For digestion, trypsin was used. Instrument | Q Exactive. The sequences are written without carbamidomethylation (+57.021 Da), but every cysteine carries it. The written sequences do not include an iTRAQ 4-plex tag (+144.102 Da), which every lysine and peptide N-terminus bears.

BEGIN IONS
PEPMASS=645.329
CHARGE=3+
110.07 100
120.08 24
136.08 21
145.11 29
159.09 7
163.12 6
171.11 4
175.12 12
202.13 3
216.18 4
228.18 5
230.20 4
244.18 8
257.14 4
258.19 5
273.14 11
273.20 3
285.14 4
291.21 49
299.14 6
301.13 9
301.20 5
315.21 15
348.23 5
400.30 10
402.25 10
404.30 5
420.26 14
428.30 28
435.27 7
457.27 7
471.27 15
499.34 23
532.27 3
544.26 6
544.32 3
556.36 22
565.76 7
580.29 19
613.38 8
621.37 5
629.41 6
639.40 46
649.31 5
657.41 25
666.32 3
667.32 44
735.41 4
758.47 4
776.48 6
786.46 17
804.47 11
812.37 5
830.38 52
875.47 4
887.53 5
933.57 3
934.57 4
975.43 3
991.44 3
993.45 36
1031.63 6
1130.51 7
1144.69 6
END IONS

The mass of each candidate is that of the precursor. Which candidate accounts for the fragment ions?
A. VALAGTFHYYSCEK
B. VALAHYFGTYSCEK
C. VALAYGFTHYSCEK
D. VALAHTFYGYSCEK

VALAGTFHYYSCEK, choice A. Matched b and y ions per candidate: 16 for A, 9 for B, 9 for C and 9 for D.

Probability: 99%
Fragment matches: y1+ at 291.21; y2+ at 420.26; y3+ at 580.29; y4+ at 667.32; y5+ at 830.38; y6+ at 993.45; y7+ at 1130.51; y7++ at 565.76; b1+ at 244.18; b2+ at 315.21; b3+ at 428.30; b4+ at 499.34; b5+ at 556.36; b6+ at 657.41; b7+ at 804.47; b8++ at 471.27; y1-H2O+ at 273.20; y2-H2O+ at 402.25; y4-H2O+ at 649.31; y5-H2O+ at 812.37; y6-H2O+ at 975.43; b6-H2O+ at 639.40; b7-H2O+ at 786.46; a1+ at 216.18; a3+ at 400.30; a6+ at 629.41; a7+ at 776.48; int. FH-CO at 257.14; int. HY-CO at 273.14; int. FH at 285.14; int. HY at 301.13; Imm-H at 110.07; Imm-F at 120.08; Imm-Y at 136.08; tag ion at 145.11